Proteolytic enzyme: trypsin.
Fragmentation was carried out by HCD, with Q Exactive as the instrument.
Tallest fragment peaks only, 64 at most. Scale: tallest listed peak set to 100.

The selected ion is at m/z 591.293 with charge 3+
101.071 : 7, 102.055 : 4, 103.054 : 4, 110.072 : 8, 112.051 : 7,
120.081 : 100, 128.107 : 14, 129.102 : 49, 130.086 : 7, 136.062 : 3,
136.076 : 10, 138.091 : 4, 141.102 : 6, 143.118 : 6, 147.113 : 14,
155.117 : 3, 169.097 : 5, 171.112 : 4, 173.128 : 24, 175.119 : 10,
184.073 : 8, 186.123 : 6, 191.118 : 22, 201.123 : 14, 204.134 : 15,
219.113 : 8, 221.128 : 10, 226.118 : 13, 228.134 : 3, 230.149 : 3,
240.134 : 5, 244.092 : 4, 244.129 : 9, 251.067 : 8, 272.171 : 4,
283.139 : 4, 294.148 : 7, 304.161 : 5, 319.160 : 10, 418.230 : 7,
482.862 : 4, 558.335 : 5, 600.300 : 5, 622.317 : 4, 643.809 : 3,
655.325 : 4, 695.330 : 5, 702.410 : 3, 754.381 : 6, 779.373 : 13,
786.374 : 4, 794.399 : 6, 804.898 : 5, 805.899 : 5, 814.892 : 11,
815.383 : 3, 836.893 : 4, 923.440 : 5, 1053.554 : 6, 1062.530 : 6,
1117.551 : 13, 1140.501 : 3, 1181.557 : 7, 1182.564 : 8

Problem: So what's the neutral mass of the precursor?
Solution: 1770.857 Da. Working: subtract the proton mass 1.00728 from the m/z, then multiply by 3.

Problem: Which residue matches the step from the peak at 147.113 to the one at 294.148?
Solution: They sit 147.035 apart, and that matches methionine (M) with oxidation (residue mass 147.035).

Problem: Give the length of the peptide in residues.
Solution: 15 residues in total.

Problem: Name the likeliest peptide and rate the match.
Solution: VTFDKPSM(+15.99)DLNTLM(+15.99)K
Confidence in the match: high

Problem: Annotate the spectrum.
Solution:
immonium F 120.081
y1-H2O 129.102
y1-NH3 130.086
y1 147.113
a2 173.128
b2 201.123
y2-CH4SO 230.149
y2 294.148
y5 622.317
y11^2 655.325
y13^2 786.374
y14-CH4SO^2 804.898
y14^2 836.893
y10-CH4SO 1117.551
y10 1181.557
y10+i 1182.564

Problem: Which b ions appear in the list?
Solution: b2.

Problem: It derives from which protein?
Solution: Ribulose bisphosphate carboxylase/oxygenase activase, chloroplastic (D9Q98_010593, A0A9D4TQR6), residues 1051 to 1065.

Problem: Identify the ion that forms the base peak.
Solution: m/z 120.081 represents immonium F, namely the immonium ion of phenylalanine.